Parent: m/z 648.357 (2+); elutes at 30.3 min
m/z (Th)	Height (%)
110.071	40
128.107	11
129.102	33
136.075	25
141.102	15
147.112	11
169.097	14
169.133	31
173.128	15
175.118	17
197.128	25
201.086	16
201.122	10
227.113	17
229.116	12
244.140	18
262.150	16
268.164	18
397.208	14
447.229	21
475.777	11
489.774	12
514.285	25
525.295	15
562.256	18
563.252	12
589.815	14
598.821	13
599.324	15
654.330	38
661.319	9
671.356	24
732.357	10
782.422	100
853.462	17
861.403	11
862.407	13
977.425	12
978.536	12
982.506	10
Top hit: SRPNQAKPVAEV
Estimated probability: 0.99
Molecular formula: C55H94N18O18 | Calculated mass: 1294.6993 Da | Intensity explained: 38% | Cleavages seen: 6 of 11 | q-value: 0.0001 | Source protein: Putative esterase VC_A0580 (VC_A0580, Q9KM09) | Location: 139-150 | Organism: Vibrio cholerae | Measured neutral mass: 1294.699 Da | Stretches of unproven order: S1-R2, P3-A6, P8-V9
Explained peaks:
- b2-NH3, 227.113
- y2-H2O, 229.116
- b2, 244.140
- internal PVA, 268.164
- internal PVAE, 397.208
- b9++, 489.774
- y5, 514.285
- b10++, 525.295
- b11++, 589.815
- b6, 654.330
- b7, 782.422
- b9, 978.536

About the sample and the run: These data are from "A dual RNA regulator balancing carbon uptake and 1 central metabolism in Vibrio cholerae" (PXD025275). Biological source: Vibrio cholerae O1 biovar El Tor str. N16961. Sample details: material: cell lysate immunoprecipitate; genotype: wild type with SPA-tagged vcdP over-expression plasmid; treatment: anti-FLAG pull-down; medium: LB; time: mid-log phase. The sample was digested using trypsin. Fragmentation by HCD; spectra measured on Q Exactive Plus.